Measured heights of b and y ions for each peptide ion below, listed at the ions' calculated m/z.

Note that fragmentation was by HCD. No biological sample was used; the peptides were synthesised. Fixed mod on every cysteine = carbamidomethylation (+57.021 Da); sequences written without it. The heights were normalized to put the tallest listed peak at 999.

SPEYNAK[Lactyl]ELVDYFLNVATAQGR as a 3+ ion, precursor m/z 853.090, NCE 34
175.119 999 y1
185.092 40 b2
232.140 94 y2
314.135 65 b3
360.199 82 y3
431.236 145 y4
431.701 36 b7²⁺
496.222 42 b8²⁺
532.284 325 y5
591.241 48 b5
602.298 67 b10²⁺
603.321 743 y6
662.278 92 b6
702.389 197 y7
816.432 472 y8
862.394 62 b7
929.516 236 y9
991.437 208 b8
1076.585 93 y10
1104.521 109 b9
1235.616 62 y21²⁺
1239.648 42 y11

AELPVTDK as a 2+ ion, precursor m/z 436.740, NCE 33
147.113 145 y1
201.087 906 b2
262.140 129 y2
280.158 228 y5²⁺
314.171 23 b3
336.700 28 y6²⁺
363.187 551 y3
401.221 22 y7²⁺
462.256 153 y4
559.309 999 y5
672.393 377 y6
801.435 30 y7

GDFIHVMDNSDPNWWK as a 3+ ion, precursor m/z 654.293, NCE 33
147.113 103 y1
173.056 78 b2
320.124 117 b3
333.192 243 y2
365.687 307 y5²⁺
423.201 15 y6²⁺
433.208 18 b4
458.205 12 b8²⁺
519.271 188 y3
558.743 12 b10²⁺
570.267 230 b5
633.314 174 y4
669.336 275 b6
730.367 999 y5
764.836 13 y12²⁺
800.376 85 b7
845.394 107 y6
915.403 167 b8
932.426 72 y7
1029.446 94 b9
1046.469 21 y8
1116.478 20 b10
1161.496 18 y9
1231.505 51 b11
1292.536 24 y10
1391.605 14 y11
1442.600 15 b13

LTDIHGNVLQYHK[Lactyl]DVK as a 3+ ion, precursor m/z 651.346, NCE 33
147.113 684 y1
215.139 911 b2
246.181 999 y2
330.166 472 b3
349.695 63 y5²⁺
361.208 119 y3
376.190 40 b7²⁺
425.725 23 b8²⁺
431.227 43 y6²⁺
443.250 41 b4
495.256 29 y7²⁺
551.798 63 y8²⁺
561.324 347 y4
580.309 165 b5
637.330 87 b6
686.865 246 y11²⁺
698.383 440 y5
751.373 287 b7
755.394 540 y12²⁺
796.415 58 b13²⁺
811.936 90 y13²⁺
850.442 474 b8
853.928 249 b14²⁺
861.446 562 y6
869.450 210 y14²⁺
919.973 111 y15²⁺
963.526 167 b9
989.505 368 y7
1091.584 142 b10
1102.589 214 y8
1201.658 54 y9
1254.648 91 b11
1315.700 83 y10
1372.722 192 y11

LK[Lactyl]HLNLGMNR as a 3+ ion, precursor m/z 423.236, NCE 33
175.119 684 y1
226.137 24 b3²⁺
239.116 34 y4²⁺
289.162 162 y2
314.207 111 b2
339.700 135 b5²⁺
420.202 214 y3
451.266 637 b3
477.224 999 y4
477.751 68 y8²⁺
564.350 117 b4
577.809 41 y9²⁺
590.308 249 y5
678.393 123 b5
704.351 200 y6
817.435 158 y7

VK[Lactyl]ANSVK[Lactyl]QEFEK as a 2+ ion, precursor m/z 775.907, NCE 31
147.113 170 y1
276.155 123 y2
300.192 999 b2
371.229 309 b3
423.224 147 y3
485.272 215 b4
490.258 27 y7²⁺
500.277 26 b8²⁺
552.266 186 y4
572.304 75 b5
590.796 25 y9²⁺
671.372 43 b6
680.325 178 y5
726.372 69 y11²⁺
871.488 16 b7
880.441 222 y6
979.509 9 y7
1066.542 20 y8
1251.622 6 y10